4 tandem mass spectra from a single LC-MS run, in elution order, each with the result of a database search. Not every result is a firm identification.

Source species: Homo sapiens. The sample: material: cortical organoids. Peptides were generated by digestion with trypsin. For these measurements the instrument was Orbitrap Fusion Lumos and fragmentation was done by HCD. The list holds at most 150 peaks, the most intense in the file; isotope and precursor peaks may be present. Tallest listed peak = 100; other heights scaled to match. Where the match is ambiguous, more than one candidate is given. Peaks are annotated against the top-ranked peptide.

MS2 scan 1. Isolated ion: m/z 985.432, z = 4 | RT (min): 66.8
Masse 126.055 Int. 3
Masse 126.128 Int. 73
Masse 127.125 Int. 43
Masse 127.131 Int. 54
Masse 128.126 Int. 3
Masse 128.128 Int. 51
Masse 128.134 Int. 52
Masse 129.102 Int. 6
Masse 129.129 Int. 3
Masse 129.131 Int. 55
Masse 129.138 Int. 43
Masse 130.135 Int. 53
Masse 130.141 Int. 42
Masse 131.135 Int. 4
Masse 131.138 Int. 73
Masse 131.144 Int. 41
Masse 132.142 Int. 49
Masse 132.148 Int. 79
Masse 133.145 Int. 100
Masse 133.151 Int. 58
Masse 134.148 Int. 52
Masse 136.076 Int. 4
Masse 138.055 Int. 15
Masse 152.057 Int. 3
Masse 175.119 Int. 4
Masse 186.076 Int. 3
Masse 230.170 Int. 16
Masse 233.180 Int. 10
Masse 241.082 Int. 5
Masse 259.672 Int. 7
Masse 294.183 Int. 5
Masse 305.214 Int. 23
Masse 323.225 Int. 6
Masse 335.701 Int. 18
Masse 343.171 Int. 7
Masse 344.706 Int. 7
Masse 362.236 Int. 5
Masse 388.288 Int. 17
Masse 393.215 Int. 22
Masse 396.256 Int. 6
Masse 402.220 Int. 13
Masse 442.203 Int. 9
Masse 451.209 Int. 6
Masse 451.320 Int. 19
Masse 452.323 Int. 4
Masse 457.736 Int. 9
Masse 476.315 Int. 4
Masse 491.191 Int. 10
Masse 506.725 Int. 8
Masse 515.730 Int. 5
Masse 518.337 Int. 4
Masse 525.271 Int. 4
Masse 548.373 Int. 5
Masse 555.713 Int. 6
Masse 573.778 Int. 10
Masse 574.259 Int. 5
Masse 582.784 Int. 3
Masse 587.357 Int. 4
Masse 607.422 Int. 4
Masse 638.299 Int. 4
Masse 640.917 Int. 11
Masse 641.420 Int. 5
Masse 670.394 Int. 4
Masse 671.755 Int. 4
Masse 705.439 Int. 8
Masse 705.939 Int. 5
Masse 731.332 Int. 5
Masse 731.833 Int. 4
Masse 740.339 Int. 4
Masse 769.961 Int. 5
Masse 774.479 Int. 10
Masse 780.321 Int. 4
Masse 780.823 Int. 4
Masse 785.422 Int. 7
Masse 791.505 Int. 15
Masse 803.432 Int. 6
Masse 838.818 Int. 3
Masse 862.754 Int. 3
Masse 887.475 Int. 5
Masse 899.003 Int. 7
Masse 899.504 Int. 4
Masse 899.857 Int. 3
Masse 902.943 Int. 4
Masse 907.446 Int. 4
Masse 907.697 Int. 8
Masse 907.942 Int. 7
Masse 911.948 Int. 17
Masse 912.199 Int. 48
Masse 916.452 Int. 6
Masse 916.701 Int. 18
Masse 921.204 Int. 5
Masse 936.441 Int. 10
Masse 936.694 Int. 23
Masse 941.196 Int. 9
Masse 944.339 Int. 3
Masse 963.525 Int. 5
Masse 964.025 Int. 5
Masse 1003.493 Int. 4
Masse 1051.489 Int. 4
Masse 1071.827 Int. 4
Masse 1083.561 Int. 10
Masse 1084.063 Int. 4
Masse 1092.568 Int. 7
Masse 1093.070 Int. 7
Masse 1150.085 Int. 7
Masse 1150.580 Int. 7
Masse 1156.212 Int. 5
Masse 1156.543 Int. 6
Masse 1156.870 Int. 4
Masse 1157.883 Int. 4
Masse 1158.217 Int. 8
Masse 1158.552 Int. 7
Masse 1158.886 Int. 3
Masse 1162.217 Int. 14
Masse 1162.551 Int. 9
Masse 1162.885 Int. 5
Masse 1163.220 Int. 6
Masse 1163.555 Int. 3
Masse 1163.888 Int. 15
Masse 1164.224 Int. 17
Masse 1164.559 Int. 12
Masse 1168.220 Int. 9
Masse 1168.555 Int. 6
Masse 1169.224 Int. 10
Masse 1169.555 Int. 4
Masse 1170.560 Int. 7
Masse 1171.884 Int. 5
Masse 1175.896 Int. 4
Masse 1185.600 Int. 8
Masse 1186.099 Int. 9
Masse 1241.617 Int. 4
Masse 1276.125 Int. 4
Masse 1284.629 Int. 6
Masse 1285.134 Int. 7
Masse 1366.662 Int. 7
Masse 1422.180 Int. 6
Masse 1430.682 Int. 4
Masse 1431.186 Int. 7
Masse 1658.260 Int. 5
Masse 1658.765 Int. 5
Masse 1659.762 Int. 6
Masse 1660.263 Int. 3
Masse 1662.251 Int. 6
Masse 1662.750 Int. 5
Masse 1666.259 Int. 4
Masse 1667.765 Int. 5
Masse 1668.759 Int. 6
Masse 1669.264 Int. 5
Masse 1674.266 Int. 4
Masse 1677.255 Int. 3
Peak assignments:
126.128 → reporter ion
127.125 → reporter ion
127.131 → reporter ion
128.126 → reporter ion
128.128 → reporter ion
128.134 → reporter ion
129.129 → reporter ion
129.131 → reporter ion
129.138 → reporter ion
130.135 → reporter ion
130.141 → reporter ion
131.135 → reporter ion
131.138 → reporter ion
131.144 → reporter ion
132.142 → reporter ion
132.148 → reporter ion
133.145 → reporter ion
133.151 → reporter ion
134.148 → reporter ion
136.076 → imm(Y)
259.672 → b2(2+)
294.183 → b3-H3PO4(2+)
305.214 → cleaved tag
343.171 → b3(2+)
362.236 → b1
396.256 → y4(2+)
442.203 → b5-H3PO4(2+)
451.320 → y1
452.323 → y1 13C
491.191 → b5(2+)
506.725 → b6-H3PO4(2+)
518.337 → b2
555.713 → b6(2+)
587.357 → b3-H3PO4
607.422 → y2
640.917 → y6(2+)
641.420 → y6(2+) 13C
671.755 → b8-H3PO4(2+)
705.439 → y7(2+)
705.939 → y7(2+) 13C
769.961 → y8(2+)
774.479 → y4-NH3
791.505 → y4
899.003 → y10(2+)
899.504 → y10(2+) 13C
963.525 → y11(2+)
964.025 → y11(2+) 13C
1083.561 → y13-H2O(2+)
1084.063 → y13-H2O(2+) 13C
1092.568 → y13(2+)
1093.070 → y13(2+) 13C
1150.085 → y14(2+)
1150.580 → y14(2+) 13C
1185.600 → y15(2+)
1186.099 → y15(2+) 13C
1241.617 → y16-NH3(2+)
1284.629 → y17-H3PO4(2+)
1285.134 → y17-H3PO4(2+) 13C
1430.682 → y19-H3PO4(2+)
1431.186 → y19-H3PO4(2+) 13C
Plausible peptides:
  (+304.21)-GRS(+79.97)T(+79.97)DEYS(+79.97)EADEEEEEEEGK(+304.21)PSRK(+304.21) | low
  (+304.21)-GRS(+79.97)TDEY(+79.97)S(+79.97)EADEEEEEEEGK(+304.21)PSRK(+304.21) | very low
  (+304.21)-GRS(+79.97)T(+79.97)DEY(+79.97)SEADEEEEEEEGK(+304.21)PSRK(+304.21) | very low
Protein's organism: Homo sapiens
Precursor neutral mass: 3937.699 Da

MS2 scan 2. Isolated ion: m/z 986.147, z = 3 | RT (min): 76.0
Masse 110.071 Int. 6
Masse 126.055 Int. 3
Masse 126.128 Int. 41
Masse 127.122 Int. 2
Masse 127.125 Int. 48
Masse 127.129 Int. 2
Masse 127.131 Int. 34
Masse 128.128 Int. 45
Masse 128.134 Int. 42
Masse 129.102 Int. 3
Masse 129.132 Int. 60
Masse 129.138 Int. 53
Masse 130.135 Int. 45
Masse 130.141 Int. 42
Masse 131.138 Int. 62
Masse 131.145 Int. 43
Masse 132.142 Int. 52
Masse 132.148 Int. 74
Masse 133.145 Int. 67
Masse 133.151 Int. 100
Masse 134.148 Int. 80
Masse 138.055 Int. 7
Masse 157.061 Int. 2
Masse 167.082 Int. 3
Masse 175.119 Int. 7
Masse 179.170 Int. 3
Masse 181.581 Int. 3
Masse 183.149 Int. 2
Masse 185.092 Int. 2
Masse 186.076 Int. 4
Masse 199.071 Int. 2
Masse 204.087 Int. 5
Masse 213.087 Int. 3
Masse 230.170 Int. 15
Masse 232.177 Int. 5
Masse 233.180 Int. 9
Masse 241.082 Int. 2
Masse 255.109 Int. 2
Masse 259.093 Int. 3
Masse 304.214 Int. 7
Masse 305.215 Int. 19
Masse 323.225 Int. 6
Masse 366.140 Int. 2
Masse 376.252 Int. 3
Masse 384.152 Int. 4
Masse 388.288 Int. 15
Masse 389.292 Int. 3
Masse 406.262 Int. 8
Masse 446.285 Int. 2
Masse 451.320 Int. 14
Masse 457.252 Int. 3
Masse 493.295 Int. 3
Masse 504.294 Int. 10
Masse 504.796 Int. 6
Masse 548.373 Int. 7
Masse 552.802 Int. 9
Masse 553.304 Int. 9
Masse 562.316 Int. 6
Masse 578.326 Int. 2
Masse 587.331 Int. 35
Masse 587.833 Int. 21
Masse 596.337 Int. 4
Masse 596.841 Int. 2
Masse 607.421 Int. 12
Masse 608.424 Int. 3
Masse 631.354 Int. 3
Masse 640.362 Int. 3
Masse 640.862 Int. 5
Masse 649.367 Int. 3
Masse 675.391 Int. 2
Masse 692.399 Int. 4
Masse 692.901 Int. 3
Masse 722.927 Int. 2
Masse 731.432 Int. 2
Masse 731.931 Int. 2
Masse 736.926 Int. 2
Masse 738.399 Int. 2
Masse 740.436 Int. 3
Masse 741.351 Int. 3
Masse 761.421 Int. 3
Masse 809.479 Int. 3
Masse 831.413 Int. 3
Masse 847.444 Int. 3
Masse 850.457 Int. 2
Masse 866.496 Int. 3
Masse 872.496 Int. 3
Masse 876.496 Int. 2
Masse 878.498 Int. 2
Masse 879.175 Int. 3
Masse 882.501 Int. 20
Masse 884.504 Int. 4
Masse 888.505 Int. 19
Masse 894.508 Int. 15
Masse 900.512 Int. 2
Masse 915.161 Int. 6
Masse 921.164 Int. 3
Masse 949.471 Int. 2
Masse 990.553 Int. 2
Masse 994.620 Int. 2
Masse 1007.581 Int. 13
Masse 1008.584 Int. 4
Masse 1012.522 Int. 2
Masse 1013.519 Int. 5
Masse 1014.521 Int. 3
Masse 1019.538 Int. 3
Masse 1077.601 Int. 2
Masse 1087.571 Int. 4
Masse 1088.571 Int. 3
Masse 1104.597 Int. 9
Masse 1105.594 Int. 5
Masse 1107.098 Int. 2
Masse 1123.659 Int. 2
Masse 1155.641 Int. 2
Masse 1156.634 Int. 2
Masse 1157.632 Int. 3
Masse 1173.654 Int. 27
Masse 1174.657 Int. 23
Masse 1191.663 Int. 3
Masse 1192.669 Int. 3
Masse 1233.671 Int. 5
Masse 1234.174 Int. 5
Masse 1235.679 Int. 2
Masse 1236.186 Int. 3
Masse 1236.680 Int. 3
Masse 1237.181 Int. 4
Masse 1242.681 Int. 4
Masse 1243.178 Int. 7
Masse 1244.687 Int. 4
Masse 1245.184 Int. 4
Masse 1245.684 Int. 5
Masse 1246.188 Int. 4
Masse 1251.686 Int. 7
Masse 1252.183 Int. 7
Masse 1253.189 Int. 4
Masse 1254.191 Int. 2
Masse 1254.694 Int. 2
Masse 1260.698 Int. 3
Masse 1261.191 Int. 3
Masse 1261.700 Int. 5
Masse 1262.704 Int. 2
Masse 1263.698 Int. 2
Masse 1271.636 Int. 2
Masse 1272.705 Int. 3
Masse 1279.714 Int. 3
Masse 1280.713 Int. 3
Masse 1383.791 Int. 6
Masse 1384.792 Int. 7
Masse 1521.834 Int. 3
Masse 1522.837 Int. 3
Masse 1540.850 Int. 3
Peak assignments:
126.128 → reporter ion
127.122 → reporter ion
127.125 → reporter ion
127.129 → reporter ion
127.131 → reporter ion
128.128 → reporter ion
128.134 → reporter ion
129.132 → reporter ion
129.138 → reporter ion
130.135 → reporter ion
130.141 → reporter ion
131.138 → reporter ion
131.145 → reporter ion
132.142 → reporter ion
132.148 → reporter ion
133.145 → reporter ion
133.151 → reporter ion
134.148 → reporter ion
304.214 → y2(2+)
305.215 → cleaved tag
406.262 → b1
451.320 → y1
493.295 → b2
504.294 → y6(2+)
504.796 → y6(2+) 13C
562.316 → b3-H3PO4
587.331 → y8-H3PO4(2+)
587.833 → y8-H3PO4(2+) 13C
607.421 → y2
608.424 → y2 13C
692.399 → y10-H3PO4(2+)
692.901 → y10-H3PO4(2+) 13C
809.479 → y4
990.553 → y6-NH3
994.620 → b4-H3PO4
1007.581 → y6
1008.584 → y6 13C
1123.659 → b5-H3PO4
1173.654 → y8-H3PO4
1174.657 → y8-H3PO4 13C
1271.636 → y8
1383.791 → y10-H3PO4
1384.792 → y10-H3PO4 13C
Plausible peptides:
  (+304.21)-TSS(+79.97)K(+304.21)ESS(+79.97)PIPS(+79.97)PTSDRK(+304.21) | low
  (+304.21)-TSSK(+304.21)ES(+79.97)S(+79.97)PIPS(+79.97)PTSDRK(+304.21) | very low
  (+304.21)-TSS(+79.97)K(+304.21)ES(+79.97)SPIPS(+79.97)PTSDRK(+304.21) | very low
Protein's organism: Homo sapiens
Precursor neutral mass: 2955.419 Da

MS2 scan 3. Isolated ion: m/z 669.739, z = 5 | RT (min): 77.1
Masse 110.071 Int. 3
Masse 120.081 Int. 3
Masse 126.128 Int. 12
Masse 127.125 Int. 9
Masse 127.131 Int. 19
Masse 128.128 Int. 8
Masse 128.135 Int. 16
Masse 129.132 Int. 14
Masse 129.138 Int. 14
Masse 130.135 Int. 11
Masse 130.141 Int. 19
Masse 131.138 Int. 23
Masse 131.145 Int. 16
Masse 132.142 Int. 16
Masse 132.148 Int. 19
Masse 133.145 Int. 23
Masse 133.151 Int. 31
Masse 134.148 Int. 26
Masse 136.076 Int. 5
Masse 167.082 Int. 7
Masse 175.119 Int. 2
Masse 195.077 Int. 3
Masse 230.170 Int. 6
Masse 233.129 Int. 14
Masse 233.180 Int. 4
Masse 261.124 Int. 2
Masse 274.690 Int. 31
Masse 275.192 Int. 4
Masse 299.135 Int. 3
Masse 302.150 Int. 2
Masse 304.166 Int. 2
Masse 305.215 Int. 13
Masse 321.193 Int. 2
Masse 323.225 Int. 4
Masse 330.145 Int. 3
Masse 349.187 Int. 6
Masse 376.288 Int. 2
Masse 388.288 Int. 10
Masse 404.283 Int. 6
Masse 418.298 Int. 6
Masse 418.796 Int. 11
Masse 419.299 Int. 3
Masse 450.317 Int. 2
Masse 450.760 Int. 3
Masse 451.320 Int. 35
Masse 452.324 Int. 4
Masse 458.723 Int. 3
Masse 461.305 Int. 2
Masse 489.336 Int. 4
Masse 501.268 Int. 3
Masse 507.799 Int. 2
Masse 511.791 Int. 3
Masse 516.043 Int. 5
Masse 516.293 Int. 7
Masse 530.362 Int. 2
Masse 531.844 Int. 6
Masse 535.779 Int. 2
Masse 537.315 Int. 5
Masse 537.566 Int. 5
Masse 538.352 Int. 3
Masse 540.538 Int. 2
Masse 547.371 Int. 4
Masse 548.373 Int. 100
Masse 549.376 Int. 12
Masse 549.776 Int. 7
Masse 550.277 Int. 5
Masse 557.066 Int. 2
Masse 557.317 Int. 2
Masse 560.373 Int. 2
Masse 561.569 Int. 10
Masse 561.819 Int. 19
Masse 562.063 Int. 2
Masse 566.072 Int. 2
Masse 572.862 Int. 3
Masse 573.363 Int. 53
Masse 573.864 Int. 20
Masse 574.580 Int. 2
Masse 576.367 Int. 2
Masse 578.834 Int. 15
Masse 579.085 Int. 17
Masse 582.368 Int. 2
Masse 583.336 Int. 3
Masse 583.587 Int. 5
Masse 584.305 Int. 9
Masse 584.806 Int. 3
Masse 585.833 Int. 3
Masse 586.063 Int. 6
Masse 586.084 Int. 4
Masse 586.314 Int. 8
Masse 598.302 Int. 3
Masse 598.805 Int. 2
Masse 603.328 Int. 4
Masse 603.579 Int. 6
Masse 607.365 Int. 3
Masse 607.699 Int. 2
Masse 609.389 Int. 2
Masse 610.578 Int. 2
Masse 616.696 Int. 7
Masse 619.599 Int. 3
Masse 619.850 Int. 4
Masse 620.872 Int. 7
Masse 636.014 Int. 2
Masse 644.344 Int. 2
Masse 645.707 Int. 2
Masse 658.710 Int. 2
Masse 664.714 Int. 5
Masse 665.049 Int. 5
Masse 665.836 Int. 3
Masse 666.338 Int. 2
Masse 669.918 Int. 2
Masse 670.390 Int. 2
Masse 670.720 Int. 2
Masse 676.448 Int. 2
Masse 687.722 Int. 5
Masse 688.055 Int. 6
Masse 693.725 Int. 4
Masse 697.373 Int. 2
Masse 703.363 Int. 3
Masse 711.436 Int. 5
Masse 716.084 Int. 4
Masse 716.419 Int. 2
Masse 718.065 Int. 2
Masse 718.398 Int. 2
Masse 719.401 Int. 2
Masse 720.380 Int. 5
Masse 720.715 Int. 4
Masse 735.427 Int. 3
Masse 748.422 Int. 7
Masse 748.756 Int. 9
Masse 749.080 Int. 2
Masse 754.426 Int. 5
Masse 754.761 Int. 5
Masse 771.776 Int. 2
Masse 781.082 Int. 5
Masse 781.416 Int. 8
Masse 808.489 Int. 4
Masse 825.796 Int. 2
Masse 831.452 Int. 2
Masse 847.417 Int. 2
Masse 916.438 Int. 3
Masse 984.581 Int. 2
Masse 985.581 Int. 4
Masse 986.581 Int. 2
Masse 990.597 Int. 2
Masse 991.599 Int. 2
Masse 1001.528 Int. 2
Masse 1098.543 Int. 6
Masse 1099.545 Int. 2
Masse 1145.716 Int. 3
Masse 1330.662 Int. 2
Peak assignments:
110.071 → imm(H)
126.128 → reporter ion
127.125 → reporter ion
127.131 → reporter ion
128.128 → reporter ion
128.135 → reporter ion
129.132 → reporter ion
129.138 → reporter ion
130.135 → reporter ion
130.141 → reporter ion
131.138 → reporter ion
131.145 → reporter ion
132.142 → reporter ion
132.148 → reporter ion
133.145 → reporter ion
133.151 → reporter ion
134.148 → reporter ion
136.076 → imm(Y)
233.129 → int(PY-CO)
261.124 → int(PY)
274.690 → y2(2+)
275.192 → y2(2+) 13C
305.215 → cleaved tag
376.288 → a1
404.283 → b1
418.796 → b2(2+)
419.299 → b2(2+) 13C
451.320 → y1
452.324 → y1 13C
530.362 → y2-H2O
531.844 → b4(2+)
535.779 → y6-H2O(2+)
548.373 → y2
549.376 → y2 13C
573.363 → b5-H3PO4(2+)
573.864 → b5-H3PO4(2+) 13C
703.363 → int(PPRQSH)
711.436 → y3
719.401 → b7(2+)
808.489 → y4
990.597 → y6-H3PO4
991.599 → y6-H3PO4 13C
1145.716 → b5-H3PO4
Plausible peptides:
  (+304.21)-VK(+304.21)PET(+79.97)PPRQSHS(+79.97)GSIS(+79.97)PYPK(+304.21) | very low
  (+304.21)-VK(+304.21)PET(+79.97)PPRQS(+79.97)HSGSIS(+79.97)PYPK(+304.21) | very low
  (+304.21)-VK(+304.21)PET(+79.97)PPRQSHSGS(+79.97)IS(+79.97)PYPK(+304.21) | very low
Precursor neutral mass: 3343.659 Da

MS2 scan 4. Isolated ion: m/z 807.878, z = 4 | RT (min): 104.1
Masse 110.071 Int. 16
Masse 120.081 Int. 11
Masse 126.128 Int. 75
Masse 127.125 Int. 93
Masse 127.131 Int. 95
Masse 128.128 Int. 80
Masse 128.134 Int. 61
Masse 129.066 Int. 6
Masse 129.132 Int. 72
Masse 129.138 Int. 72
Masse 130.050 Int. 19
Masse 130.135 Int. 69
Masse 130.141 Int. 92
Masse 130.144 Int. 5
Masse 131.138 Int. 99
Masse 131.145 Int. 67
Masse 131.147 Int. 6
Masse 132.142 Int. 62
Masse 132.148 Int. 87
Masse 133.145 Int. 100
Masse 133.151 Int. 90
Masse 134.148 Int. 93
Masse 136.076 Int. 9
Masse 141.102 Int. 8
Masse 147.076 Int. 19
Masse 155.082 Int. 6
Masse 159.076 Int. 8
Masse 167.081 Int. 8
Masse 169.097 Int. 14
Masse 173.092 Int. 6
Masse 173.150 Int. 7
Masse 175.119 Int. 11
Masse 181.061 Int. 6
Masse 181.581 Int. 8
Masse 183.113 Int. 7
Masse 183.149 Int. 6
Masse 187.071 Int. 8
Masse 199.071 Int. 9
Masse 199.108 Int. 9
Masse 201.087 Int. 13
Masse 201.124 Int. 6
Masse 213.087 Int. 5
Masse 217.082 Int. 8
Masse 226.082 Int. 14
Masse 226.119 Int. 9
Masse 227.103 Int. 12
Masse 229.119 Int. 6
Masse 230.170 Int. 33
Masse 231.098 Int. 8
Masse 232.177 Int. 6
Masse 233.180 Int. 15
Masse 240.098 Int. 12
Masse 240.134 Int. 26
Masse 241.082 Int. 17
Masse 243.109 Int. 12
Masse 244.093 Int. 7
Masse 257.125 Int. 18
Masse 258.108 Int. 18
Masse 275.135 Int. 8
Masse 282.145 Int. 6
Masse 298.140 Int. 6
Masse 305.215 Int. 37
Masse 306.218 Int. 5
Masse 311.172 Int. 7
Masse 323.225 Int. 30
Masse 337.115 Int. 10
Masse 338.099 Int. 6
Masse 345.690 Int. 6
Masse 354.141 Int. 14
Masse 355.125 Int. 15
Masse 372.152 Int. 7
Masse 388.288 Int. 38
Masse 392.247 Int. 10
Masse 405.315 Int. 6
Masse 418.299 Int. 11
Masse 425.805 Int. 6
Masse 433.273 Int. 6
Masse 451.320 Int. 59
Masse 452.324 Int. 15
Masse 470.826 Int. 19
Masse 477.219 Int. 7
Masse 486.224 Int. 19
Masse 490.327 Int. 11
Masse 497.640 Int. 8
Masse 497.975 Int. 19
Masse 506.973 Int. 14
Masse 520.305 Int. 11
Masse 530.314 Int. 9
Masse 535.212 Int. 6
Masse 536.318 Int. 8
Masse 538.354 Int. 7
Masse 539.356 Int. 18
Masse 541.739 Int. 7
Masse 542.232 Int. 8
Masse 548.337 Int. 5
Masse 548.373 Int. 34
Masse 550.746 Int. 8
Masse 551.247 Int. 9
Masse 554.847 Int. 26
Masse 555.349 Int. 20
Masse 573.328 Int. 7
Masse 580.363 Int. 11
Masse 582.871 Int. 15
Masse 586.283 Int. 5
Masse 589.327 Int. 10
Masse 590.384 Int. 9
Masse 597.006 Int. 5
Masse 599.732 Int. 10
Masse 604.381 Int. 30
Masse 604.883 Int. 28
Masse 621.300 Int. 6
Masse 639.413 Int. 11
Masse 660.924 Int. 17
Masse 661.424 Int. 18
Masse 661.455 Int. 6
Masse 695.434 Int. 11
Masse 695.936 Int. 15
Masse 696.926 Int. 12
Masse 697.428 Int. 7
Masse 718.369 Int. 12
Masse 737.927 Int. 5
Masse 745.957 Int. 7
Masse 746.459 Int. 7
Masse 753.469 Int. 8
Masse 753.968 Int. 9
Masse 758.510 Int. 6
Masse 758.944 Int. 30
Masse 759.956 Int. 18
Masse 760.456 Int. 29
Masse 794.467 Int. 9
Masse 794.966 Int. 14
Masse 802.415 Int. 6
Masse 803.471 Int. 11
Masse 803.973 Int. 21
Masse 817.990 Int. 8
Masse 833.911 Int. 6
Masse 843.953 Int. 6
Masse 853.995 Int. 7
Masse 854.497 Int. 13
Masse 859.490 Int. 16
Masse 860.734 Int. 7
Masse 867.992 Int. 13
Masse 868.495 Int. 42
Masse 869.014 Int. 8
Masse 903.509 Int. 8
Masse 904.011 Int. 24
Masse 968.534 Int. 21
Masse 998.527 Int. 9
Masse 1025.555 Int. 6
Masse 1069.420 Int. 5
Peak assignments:
110.071 → imm(H)
126.128 → reporter ion
127.125 → reporter ion
127.131 → reporter ion
128.128 → reporter ion
128.134 → reporter ion
129.132 → reporter ion
129.138 → reporter ion
130.135 → reporter ion
130.141 → reporter ion
130.144 → reporter ion
131.138 → reporter ion
131.145 → reporter ion
131.147 → reporter ion
132.142 → reporter ion
132.148 → reporter ion
133.145 → reporter ion
133.151 → reporter ion
134.148 → reporter ion
305.215 → cleaved tag
306.218 → cleaved tag 13C
392.247 → b1
451.320 → y1
452.324 → y1 13C
470.826 → y3(2+)
520.305 → b2
539.356 → y4(2+)
582.871 → y5(2+)
589.327 → b3-H3PO4
639.413 → y6(2+)
696.926 → y7(2+)
697.428 → y7(2+) 13C
718.369 → b4-H3PO4
753.469 → y8(2+)
753.968 → y8(2+) 13C
817.990 → y9(2+)
Plausible peptides:
  (+304.21)-SQS(+79.97)ES(+79.97)S(+79.97)DEVTELDLSHGK(+304.21)K(+304.21) | moderate
  (+304.21)-SQS(+79.97)ESS(+79.97)DEVT(+79.97)ELDLSHGK(+304.21)K(+304.21) | very low
  (+304.21)-SQS(+79.97)ES(+79.97)SDEVT(+79.97)ELDLSHGK(+304.21)K(+304.21) | very low
Protein's organism: Homo sapiens
Precursor neutral mass: 3227.483 Da